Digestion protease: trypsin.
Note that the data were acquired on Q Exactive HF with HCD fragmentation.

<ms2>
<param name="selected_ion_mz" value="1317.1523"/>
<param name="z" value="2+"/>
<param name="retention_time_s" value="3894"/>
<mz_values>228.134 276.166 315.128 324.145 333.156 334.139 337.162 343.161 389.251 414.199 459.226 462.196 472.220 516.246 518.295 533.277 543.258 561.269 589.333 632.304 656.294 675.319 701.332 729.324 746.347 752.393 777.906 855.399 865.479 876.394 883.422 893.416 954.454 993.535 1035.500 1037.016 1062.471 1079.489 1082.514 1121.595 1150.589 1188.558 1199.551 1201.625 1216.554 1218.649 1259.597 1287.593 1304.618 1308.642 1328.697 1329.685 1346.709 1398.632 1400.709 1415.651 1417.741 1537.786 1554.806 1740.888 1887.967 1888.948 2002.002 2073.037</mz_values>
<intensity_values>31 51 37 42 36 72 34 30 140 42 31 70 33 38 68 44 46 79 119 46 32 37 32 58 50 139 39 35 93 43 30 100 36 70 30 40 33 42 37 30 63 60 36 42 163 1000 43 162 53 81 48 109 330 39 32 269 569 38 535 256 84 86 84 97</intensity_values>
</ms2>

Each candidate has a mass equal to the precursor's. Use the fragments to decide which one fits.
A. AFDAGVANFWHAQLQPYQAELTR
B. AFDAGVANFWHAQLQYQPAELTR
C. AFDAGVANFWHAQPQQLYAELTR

AFDAGVANFWHAQPQQLYAELTR, option C.

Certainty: confident, 99%
Fragment assignments: 228.134 (AGV internal), 276.166 (y2), 324.145 (WH internal), 333.156 (ANF internal), 334.139 (b3), 337.162 (HAQ internal), 343.161 (DAGV internal), 389.251 (y3), 462.196 (b5), 518.295 (y4), 543.258 (b6-H2O), 561.269 (b6), 589.333 (y5), 632.304 (b7), 729.324 (b8-NH3), 746.347 (b8), 752.393 (y6), 777.906 (y13++), 865.479 (y7), 876.394 (b9-NH3), 893.416 (b9), 993.535 (y8), 1037.016 (y17++), 1062.471 (b10-NH3), 1079.489 (b10), 1121.595 (y9), 1150.589 (y20++), 1188.558 (a11), 1201.625 (y10-NH3), 1216.554 (b11), 1218.649 (y10), 1259.597 (a12), 1287.593 (b12), 1308.642 (prec-NH3++), 1328.697 (y11-H2O), 1329.685 (y11-NH3), 1346.709 (y11), 1398.632 (b13-NH3), 1400.709 (y12-NH3), 1415.651 (b13), 1417.741 (y12), 1537.786 (y13-NH3), 1554.806 (y13), 1740.888 (y14), 1887.967 (y15), 2002.002 (y16), 2073.037 (y17)